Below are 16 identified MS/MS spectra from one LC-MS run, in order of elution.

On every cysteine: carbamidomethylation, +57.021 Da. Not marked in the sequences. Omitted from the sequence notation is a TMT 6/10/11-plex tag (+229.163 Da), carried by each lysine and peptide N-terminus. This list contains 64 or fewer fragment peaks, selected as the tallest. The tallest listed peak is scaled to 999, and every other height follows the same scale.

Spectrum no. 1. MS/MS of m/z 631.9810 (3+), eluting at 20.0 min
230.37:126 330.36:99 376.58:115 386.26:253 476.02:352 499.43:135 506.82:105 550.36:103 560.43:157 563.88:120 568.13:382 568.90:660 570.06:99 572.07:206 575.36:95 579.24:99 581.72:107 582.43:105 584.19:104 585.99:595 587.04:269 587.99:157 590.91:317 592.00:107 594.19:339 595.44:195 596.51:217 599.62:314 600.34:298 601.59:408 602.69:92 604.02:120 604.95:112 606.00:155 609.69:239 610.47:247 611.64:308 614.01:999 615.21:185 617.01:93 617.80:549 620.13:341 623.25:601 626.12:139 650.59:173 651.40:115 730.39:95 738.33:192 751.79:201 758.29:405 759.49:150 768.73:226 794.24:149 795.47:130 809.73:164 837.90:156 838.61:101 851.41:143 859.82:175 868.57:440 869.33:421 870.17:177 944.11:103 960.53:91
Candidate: QTLGEGERAECGTTR (99%)
Backbone bonds with an ion: 8 of 14; Order not shown by the fragments: T2-L3, G4-E5, G6-E7, C11-T13, T14-R15
Labelled peaks:
594.19: y5+
794.24: y7+
476.02: y8++
568.90: y10++
768.73: y14++
572.07: b3+
758.29: b5+
585.99: b9++
809.73: b13++
626.12: precursor-H2O+++

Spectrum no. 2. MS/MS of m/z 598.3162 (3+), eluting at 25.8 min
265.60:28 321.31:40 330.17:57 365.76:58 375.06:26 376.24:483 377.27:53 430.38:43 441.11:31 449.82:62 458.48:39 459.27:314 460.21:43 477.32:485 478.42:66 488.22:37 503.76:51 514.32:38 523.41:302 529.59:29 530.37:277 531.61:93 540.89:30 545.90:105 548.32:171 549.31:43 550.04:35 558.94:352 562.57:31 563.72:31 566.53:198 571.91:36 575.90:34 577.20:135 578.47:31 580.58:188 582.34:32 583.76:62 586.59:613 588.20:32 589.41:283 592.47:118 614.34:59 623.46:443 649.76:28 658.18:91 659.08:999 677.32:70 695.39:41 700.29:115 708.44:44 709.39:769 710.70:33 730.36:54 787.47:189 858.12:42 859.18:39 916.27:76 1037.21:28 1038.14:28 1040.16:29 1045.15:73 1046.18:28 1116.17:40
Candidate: TQPGSSEEAEATK (99%)
Backbone bonds with an ion: 7 of 12; Order not shown by the fragments: T1-Q2, P3-S6
Labelled peaks:
376.24: y1+
477.32: y2+
548.32: y3+
677.32: y4+
503.76: y7++
459.27: b2+
787.47: b6+
523.41: b8++
558.94: b9++
623.46: b10++
659.08: b11++
709.39: b12++
530.37: y3-H2O+
730.36: y5-H2O+
700.29: b5+ or b12-H2O++
592.47: precursor-H2O+++
377.27: y1+ isotope
478.42: y2+ isotope
549.31: y3+ isotope

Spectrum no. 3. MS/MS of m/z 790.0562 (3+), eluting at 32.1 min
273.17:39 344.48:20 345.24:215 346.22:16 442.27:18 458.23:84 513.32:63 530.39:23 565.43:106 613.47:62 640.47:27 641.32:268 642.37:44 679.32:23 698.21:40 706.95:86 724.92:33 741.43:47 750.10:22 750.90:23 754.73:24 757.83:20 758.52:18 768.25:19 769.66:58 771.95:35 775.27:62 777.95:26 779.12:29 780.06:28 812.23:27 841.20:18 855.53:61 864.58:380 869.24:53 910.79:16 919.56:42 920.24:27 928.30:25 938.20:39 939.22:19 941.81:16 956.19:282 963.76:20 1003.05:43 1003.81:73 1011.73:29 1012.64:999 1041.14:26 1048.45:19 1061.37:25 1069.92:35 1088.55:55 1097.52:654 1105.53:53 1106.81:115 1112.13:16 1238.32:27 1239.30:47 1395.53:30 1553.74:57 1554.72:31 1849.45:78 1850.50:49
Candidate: DPAQPMSPGEATQSGARPADR (90%)
Backbone bonds with an ion: 8 of 20; Order not shown by the fragments: P5-S7, P8-E10, A11-R17, P18-D20
Labelled peaks:
458.23: y4+
565.43: y11++
706.95: y14++
864.58: y17++
1012.64: y20++
345.24: b1+
442.27: b2+
513.32: b3+
641.32: b4+
956.19: b17++
1097.52: b20++
273.17: y2-NH3+
741.43: y15-H2O++
855.53: y17-H2O++
919.56: y18-H2O++
1088.55: b20-H2O++
642.37: b4+ isotope

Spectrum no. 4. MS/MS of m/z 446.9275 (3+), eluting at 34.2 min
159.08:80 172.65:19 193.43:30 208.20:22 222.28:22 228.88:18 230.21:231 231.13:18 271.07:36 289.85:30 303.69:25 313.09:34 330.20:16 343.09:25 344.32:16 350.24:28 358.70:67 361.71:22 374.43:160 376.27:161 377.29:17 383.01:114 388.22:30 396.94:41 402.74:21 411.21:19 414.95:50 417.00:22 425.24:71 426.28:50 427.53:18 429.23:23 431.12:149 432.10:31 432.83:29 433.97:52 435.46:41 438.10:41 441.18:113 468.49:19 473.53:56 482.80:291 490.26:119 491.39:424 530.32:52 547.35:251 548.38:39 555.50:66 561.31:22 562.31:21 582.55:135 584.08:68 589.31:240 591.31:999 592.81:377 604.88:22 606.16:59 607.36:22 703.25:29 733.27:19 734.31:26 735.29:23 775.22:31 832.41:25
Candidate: RGYWGNK (99%)
Backbone bonds with an ion: 3 of 6; Order not shown by the fragments: R1-W4
Labelled peaks:
376.27: y1+
490.26: y2+
547.35: y3+
589.31: b3-NH3+
441.18: precursor-H2O+++
159.08: imm W
377.29: y1+ isotope
548.38: y3+ isotope

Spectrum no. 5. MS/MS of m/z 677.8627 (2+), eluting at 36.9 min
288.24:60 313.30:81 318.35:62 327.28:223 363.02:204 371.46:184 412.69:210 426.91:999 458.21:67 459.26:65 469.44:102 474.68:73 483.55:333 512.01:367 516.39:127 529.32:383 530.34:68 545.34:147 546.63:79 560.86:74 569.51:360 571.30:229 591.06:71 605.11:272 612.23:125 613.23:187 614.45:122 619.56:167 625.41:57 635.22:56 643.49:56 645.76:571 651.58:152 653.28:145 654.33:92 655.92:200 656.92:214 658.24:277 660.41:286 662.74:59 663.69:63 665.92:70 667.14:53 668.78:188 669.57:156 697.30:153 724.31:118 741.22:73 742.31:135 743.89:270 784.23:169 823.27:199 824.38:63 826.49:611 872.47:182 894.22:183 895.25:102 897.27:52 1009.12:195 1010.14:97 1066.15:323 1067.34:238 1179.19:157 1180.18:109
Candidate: QNVSPAPEGQV (85%)
Backbone bonds with an ion: 3 of 10; Order not shown by the fragments: Q1-V3, P5-A6, P7-V11
Labelled peaks:
529.32: y5+
697.30: y7+
784.23: y8+
571.30: b3+
658.24: b4+
826.49: b6+
668.78: precursor-H2O++
530.34: y5+ isotope

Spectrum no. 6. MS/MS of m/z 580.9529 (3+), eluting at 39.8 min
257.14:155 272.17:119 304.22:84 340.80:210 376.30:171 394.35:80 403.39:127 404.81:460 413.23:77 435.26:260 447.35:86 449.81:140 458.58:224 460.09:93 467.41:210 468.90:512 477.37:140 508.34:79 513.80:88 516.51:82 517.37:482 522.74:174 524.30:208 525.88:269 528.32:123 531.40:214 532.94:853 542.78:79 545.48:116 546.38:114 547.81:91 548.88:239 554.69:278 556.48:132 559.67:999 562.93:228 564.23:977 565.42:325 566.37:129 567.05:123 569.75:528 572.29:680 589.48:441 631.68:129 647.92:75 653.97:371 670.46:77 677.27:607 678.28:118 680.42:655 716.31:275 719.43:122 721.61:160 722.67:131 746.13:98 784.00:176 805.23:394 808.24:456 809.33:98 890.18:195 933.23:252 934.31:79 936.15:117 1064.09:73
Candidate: SEAYQQQIEMER (99%)
Backbone bonds with an ion: 9 of 11; Order not shown by the fragments: S1-A3
Labelled peaks:
304.22: y2+
435.26: y3+
564.23: y4+
677.27: y5+
805.23: y6+
403.39: y6++
933.23: y7+
467.41: y7++
531.40: y8++
517.37: b3+
680.42: b4+
808.24: b5+
468.90: b6++
532.94: b7++
589.48: b8++
653.97: b9++
719.43: b10++
784.00: b11++
565.42: y4+ isotope
678.28: y5+ isotope
809.33: b5+ isotope
934.31: y7+ isotope

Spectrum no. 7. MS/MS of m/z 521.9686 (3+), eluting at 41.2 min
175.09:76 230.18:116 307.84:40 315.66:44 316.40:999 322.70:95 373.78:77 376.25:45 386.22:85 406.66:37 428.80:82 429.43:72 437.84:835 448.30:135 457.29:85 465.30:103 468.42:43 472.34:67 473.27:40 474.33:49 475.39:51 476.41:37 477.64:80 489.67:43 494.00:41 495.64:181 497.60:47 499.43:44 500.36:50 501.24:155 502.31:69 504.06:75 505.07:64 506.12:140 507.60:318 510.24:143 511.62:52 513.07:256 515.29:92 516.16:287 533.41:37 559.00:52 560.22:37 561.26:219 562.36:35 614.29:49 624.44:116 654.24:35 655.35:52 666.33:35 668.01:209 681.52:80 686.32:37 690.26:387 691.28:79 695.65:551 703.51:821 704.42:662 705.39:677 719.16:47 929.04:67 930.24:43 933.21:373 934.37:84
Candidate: SMIEQDVKR (99%)
Backbone bonds with an ion: 7 of 8; Order not shown by the fragments: V7-K8
Labelled peaks:
175.09: y1+
316.40: y3++
373.78: y4++
437.84: y5++
559.00: y7++
624.44: y8++
448.30: b2+
561.26: b3+
690.26: b4+
933.21: b6+
695.65: b8++
515.29: y2-NH3+
428.80: y5-H2O++
507.60: b7-H2O++
516.16: precursor-H2O+++
562.36: b3+ isotope
691.28: b4+ isotope
934.37: b6+ isotope

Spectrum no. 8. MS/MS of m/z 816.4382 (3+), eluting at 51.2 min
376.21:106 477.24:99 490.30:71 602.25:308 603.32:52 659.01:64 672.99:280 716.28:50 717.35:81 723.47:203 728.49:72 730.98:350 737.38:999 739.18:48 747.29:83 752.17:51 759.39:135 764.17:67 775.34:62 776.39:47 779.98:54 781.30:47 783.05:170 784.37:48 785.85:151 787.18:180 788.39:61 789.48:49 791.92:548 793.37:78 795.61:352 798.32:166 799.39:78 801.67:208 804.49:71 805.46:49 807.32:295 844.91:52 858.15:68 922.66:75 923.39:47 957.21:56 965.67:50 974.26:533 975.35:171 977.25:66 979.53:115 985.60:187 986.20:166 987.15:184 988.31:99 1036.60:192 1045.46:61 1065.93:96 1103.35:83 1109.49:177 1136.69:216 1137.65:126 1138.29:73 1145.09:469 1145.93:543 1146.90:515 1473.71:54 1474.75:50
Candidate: SCPNAVEKEPCNLNK (99%)
Backbone bonds with an ion: 12 of 14; Order not shown by the fragments: P3-A5
Labelled peaks:
376.21: y1+
490.30: y2+
717.35: y4+
974.26: y6+
1103.35: y7+
730.98: y8++
795.61: y9++
844.91: y10++
985.60: y13++
1065.93: y14++
477.24: b2+
759.39: b5+
858.15: b6+
987.15: b7+
672.99: b8++
1473.71: b9+
737.38: b9++
785.85: b10++
922.66: b12++
979.53: b13++
1036.60: b14++
957.21: y6-NH3+
975.35: y6+ isotope
988.31: b7+ isotope
1474.75: b9+ isotope

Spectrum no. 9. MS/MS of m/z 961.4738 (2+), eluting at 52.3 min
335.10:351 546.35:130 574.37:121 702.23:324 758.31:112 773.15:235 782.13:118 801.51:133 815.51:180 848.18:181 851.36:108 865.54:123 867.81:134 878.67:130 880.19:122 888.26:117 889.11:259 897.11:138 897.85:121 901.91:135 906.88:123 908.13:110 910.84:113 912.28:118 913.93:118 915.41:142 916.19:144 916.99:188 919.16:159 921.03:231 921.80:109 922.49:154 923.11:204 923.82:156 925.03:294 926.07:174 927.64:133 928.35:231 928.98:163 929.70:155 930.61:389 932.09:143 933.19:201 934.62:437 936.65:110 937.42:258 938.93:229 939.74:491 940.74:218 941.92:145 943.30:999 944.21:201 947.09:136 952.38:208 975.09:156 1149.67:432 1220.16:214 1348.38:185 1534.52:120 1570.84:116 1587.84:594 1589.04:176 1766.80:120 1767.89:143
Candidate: SAWQATTQQAGLDCR (90%)
Backbone bonds with an ion: 6 of 14; Order not shown by the fragments: S1-A2, Q8-D13, C14-R15
Labelled peaks:
335.10: y2+
947.09: y8+
1149.67: y10+
1348.38: y12+
1534.52: y13+
574.37: b3+
702.23: b4+
773.15: b5+
1587.84: b13+
952.38: precursor-H2O++

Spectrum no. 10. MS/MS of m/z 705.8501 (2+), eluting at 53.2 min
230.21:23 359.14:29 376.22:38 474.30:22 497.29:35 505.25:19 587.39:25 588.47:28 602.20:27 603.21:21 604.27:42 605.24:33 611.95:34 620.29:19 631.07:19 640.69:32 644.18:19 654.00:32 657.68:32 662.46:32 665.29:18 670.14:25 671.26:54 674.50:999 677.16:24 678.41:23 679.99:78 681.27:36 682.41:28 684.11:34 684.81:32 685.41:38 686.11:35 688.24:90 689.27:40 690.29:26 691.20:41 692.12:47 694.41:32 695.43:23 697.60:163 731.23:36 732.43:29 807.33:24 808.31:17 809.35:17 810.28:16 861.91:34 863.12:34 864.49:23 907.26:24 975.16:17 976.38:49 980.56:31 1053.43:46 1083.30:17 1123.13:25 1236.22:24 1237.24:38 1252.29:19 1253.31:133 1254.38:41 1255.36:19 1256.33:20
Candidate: ENEEMLFNR (90%)
Backbone bonds with an ion: 4 of 8; Order not shown by the fragments: E1-E3, M5-L6, F7-N8
Labelled peaks:
679.99: y5+
602.20: b3+
731.23: b4+
975.16: b6+
1236.22: b8+
697.60: precursor-NH3++

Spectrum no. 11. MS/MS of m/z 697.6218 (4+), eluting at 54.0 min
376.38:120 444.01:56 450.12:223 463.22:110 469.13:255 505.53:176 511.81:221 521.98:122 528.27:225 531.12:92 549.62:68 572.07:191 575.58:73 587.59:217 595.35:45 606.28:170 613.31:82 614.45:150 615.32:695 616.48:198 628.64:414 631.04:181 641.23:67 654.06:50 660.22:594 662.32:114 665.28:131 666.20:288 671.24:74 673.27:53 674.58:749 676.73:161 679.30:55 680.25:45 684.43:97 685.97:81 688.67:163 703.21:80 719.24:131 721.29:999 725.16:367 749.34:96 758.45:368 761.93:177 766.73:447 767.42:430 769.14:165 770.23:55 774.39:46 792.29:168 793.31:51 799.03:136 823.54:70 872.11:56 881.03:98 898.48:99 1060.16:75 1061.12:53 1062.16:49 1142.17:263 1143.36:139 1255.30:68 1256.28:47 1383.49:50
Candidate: GEAGAPGEEDIQGPTKADTEK (99%)
Backbone bonds with an ion: 11 of 20; Order not shown by the fragments: G1-A5, P6-E8, P14-K16, T19-E20
Labelled peaks:
376.38: y1+
606.28: y3+
721.29: y4+
792.29: y5+
674.58: y8++
766.73: y10++
511.81: y10+++
823.54: y11++
881.03: y12++
725.16: y16+++
615.32: b5+
898.48: b8+
572.07: b10++
628.64: b11++
1383.49: b12+
774.39: y5-H2O+
872.11: y12-H2O++
469.13: b3-H2O+
769.14: b7+ or b14++
1142.17: b19++ or y18-H2O++
616.48: b5+ isotope
793.31: y5+ isotope

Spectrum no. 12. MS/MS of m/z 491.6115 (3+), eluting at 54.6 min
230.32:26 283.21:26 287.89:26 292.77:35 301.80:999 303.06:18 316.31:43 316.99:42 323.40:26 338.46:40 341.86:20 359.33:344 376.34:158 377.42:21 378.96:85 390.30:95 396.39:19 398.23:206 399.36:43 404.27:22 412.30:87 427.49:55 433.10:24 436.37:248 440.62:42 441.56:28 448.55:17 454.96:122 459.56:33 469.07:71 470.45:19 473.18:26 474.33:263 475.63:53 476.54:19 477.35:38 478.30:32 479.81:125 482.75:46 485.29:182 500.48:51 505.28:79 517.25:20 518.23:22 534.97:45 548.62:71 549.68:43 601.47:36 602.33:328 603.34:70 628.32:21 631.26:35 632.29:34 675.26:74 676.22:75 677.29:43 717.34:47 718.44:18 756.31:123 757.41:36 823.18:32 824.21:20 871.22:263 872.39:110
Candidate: LMPGQDPEK (99%)
Backbone bonds with an ion: 6 of 8; Order not shown by the fragments: L1-M2, P3-G4
Labelled peaks:
376.34: y1+
505.28: y2+
602.33: y3+
301.80: y3++
717.34: y4+
359.33: y4++
474.33: b2+
628.32: b4+
756.31: b5+
378.96: b5++
871.22: b6+
436.37: b6++
377.42: y1+ isotope
603.34: y3+ isotope
718.44: y4+ isotope
757.41: b5+ isotope
872.39: b6+ isotope

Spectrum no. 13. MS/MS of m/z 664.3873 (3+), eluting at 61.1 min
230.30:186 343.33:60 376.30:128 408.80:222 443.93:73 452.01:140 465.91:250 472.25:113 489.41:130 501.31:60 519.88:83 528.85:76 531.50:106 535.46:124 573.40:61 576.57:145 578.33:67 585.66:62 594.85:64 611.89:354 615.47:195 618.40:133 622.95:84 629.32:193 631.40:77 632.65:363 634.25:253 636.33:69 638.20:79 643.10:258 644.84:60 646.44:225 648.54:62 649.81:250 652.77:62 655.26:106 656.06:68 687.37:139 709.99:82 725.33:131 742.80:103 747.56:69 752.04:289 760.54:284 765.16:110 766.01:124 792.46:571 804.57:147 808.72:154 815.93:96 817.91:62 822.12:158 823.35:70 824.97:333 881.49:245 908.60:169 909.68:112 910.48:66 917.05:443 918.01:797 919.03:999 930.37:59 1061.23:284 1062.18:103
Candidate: IETKPCGEELK (99%)
Backbone bonds with an ion: 9 of 10; Order not shown by the fragments: P5-C6
Labelled peaks:
376.30: y1+
489.41: y2+
618.40: y3+
747.56: y4+
804.57: y5+
531.50: y7++
709.99: y8++
760.54: y9++
824.97: y10++
343.33: b1+
472.25: b2+
573.40: b3+
465.91: b4++
622.95: b7++
687.37: b8++
808.72: b10++

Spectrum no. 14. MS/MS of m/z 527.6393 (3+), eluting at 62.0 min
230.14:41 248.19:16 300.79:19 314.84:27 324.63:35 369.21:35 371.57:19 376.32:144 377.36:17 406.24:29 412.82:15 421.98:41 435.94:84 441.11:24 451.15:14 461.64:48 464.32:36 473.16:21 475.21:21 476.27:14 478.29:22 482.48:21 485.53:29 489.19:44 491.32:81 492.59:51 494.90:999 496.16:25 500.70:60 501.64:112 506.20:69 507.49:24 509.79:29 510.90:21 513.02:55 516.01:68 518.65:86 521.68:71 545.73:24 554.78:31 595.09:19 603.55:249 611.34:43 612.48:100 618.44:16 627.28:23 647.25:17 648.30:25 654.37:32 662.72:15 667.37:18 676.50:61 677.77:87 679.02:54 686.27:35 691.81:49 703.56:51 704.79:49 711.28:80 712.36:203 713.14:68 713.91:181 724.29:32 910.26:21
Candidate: LRELEGYDK (99%)
Backbone bonds with an ion: 4 of 8; Order not shown by the fragments: L1-E5
Labelled peaks:
376.32: y1+
491.32: y2+
654.37: y3+
711.28: y4+
435.94: b5++
464.32: b6++
603.55: b8++
377.36: y1+ isotope

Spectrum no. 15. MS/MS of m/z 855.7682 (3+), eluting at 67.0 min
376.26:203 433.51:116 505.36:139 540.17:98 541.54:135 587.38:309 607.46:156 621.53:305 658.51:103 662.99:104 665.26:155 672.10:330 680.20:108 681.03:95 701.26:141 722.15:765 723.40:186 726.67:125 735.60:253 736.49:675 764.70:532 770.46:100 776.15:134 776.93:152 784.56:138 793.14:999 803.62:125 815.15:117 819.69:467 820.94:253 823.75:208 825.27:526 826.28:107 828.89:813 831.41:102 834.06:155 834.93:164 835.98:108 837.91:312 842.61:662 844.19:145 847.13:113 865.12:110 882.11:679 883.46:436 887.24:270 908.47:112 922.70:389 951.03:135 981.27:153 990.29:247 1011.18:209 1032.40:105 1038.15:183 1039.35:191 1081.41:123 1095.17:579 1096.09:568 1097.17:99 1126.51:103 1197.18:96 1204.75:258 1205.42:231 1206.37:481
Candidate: KPFSYCTQGGVCGCEK (99%)
Backbone bonds with an ion: 12 of 15; Order not shown by the fragments: P2-F3, S4-Y5, C14-E15
Labelled peaks:
376.26: y1+
665.26: y3+
722.15: y4+
882.11: y5+
981.27: y6+
1038.15: y7+
587.38: b1+
831.41: b3+
1081.41: b5+
621.53: b6++
672.10: b7++
735.60: b8++
764.70: b9++
793.14: b10++
842.61: b11++
922.70: b12++
951.03: b13++
865.12: y5-NH3+
1095.17: y8+ or b15++

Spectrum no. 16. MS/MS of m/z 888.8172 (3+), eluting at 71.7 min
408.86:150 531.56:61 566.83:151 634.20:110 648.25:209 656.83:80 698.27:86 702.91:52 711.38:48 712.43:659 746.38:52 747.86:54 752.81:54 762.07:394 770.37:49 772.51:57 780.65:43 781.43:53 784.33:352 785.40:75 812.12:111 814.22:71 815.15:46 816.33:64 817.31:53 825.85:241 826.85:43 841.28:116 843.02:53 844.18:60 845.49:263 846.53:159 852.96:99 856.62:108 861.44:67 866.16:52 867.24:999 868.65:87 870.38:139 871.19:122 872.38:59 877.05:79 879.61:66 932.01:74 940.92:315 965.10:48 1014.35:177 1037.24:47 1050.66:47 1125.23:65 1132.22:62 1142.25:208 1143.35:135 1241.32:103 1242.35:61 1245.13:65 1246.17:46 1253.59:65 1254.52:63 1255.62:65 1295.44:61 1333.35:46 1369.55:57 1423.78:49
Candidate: NKDGTSAYQVQETPVSQVVR (90%)
Backbone bonds with an ion: 7 of 19; Order not shown by the fragments: N1-D3, G4-A7, E12-T13, P14-R20
Labelled peaks:
784.33: y7+
1014.35: y9+
1142.25: y10+
1241.32: y11+
1369.55: y12+
816.33: b3+
408.86: b3++
566.83: b7++
1295.44: b8+
648.25: b8++
712.43: b9++
762.07: b10++
825.85: b11++
940.92: b13++
867.24: y8-H2O+
845.49: y15++ or a4+
785.40: y7+ isotope
1143.35: y10+ isotope
1242.35: y11+ isotope

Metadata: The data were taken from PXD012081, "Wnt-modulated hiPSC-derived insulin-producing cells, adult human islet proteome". Source organism: Homo sapiens. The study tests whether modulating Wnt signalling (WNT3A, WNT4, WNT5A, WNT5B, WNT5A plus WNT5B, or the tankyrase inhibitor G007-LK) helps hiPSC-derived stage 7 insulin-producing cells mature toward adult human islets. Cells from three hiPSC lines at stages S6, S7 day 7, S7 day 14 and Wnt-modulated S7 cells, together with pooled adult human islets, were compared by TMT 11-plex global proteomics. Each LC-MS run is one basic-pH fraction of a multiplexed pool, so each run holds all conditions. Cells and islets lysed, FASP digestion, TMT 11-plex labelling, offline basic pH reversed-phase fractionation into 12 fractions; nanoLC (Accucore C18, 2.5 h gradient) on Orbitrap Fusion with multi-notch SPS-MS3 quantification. Recorded for this sample: run type: fraction series; material: hiPSC-derived pancreatic endocrine cells and adult pancreatic islets (mixed in TMT pool); extract: basic pH reversed-phase peptide fraction. Peptides were generated by digestion with trypsin. Spectra were recorded on Orbitrap Fusion using CID fragmentation. Fragment m/z values are accurate only to about 0.5.